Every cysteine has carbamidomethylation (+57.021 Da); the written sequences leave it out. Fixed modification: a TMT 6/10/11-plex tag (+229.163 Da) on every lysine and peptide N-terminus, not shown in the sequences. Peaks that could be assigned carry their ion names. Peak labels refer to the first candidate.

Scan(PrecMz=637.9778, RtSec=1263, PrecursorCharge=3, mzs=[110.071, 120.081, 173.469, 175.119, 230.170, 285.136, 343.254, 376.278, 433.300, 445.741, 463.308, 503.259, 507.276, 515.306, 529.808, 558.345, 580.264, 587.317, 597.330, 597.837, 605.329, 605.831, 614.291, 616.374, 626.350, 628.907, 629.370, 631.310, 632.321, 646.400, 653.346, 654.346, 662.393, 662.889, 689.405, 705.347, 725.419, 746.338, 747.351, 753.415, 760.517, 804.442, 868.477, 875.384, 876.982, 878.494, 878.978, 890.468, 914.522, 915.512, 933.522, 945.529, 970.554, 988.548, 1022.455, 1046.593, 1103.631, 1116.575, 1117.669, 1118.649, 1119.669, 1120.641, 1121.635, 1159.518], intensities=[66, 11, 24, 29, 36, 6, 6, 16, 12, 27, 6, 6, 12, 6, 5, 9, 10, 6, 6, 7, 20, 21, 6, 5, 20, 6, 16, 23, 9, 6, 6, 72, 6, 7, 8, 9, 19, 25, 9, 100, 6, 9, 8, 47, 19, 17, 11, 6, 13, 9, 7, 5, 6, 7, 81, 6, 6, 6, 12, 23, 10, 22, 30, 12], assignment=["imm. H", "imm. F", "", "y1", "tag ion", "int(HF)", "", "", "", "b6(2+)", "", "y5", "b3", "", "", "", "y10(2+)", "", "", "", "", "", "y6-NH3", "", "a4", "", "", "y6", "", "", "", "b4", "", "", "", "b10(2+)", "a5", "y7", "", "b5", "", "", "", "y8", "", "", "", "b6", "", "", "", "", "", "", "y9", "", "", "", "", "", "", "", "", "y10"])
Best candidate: GYGFVHFEDQAAADR - firm
Mods: only the fixed ones | Elemental formula: C83[13C]4H123N22[15N]O26 | Backbone bonds with an ion: 9 of 14 | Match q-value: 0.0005 | Neutral mass: 1910.912 Da

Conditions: Material from Chlamydomonas reinhardtii was analysed. Sample conditions: material: extracellular vesicles from culture medium. Peptides were generated by digestion with trypsin. Run on Orbitrap Fusion, fragmented with HCD.